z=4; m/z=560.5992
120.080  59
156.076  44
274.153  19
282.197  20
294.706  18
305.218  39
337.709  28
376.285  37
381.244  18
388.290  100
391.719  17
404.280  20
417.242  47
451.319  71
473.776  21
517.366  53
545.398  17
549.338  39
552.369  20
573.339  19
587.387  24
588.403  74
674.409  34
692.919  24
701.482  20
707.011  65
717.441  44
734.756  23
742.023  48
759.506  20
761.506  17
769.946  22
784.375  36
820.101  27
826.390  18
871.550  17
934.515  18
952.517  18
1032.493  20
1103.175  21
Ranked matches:
* [TMTpro]-VLALPGK[TMTpro]PPFLTQLH, probability 99%
Molecular formula: C95[13C]14H177N21[15N]4O24
Monoisotopic mass: 2238.3749 Da
Mass error: -3.2 ppm
Cleavages seen: 8 of 14
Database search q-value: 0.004
Species: Homo sapiens
Measured neutral mass: 2238.368 Da
Specificity: one end was not made by the enzyme
Order taken from the database: P5-G6, P8-L11, T12-L14
Peaks accounted for: imm(F) = 120.080, y1 = 156.076, a1 = 376.285, b1 = 404.280, b2 = 517.366, b3 = 588.403, y9++ = 692.919, b4 = 701.482, y11++ = 769.946, b11++ = 871.550, y8-H2O = 934.515, y8 = 952.517

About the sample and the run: Sampled organism(s): Homo sapiens. Conditions of this sample: run type: fraction series; material: spinal cord tissue; extract: high-pH reversed-phase peptide fraction; fraction: 60. The digestion used trypsin. Instrument: Orbitrap Astral, HCD.